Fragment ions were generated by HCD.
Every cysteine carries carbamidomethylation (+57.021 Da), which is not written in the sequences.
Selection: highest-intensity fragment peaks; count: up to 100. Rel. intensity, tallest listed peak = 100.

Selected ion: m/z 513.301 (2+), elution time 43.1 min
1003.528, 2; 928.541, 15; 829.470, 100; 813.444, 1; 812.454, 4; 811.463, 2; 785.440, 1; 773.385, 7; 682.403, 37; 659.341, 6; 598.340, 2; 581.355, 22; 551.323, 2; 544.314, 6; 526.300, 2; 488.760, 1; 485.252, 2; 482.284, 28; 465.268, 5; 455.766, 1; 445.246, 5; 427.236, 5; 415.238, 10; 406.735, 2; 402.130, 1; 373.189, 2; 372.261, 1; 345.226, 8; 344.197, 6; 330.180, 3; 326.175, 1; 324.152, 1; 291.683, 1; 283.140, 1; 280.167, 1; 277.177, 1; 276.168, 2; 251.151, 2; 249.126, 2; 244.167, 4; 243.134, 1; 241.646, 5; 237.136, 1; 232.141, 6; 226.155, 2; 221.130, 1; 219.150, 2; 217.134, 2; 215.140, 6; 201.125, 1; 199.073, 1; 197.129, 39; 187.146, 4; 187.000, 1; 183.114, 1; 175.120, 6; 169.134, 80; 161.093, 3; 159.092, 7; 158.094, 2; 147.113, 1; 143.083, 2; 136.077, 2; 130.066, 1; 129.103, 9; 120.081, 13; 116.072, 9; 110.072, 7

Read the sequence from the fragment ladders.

Converting the precursor at m/z 513.301 (2+) to neutral mass gives 1024.587 Da.

The y ladder begins at 19.018 (water plus a proton) and is read from the C-terminus:
y1 175.120: +156.102 = R
y2 232.141: +57.021 = G
y3 345.226: +113.085 = L/I
y4 482.284: +137.058 = H
y5 581.355: +99.071 = V
y6 682.403: +101.048 = T
y7 829.470: +147.067 = F
y8 928.541: +99.071 = V
How far from the last y ion to MH+? 97.05 = P

Here is the b series, read from the N-terminus and starting from a proton (1.007):
b2 197.129: +196.122 = possibly P + V (order not shown)
b3 344.197: +147.068 = F
b4 445.246: +101.049 = T
b5 544.314: +99.068 = V

The peptide comes out as PVFTVHLGR, calculated mass 1024.582 Da. Note that the steps do not separate L from I.

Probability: 0.99
What each peak is: imm. H = 110.072, imm. F = 120.081, y1-NH3 = 158.094, a2 = 169.134, y1 = 175.120, TV-H2O internal = 183.114, b2 = 197.129, TV internal = 201.125, FT-CO internal = 221.130, y2 = 232.141, VH internal = 237.136, y4++ = 241.646, FT internal = 249.126, HL internal = 251.151, b3 = 344.197, y3 = 345.226, y7++ = 415.238, b4-H2O = 427.236, b4 = 445.246, y8-H2O++ = 455.766, y4 = 482.284, FTVH internal = 485.252, b5-H2O = 526.300, b5 = 544.314, y5 = 581.355, y6 = 682.403, y7-H2O = 811.463, y7 = 829.470, y8 = 928.541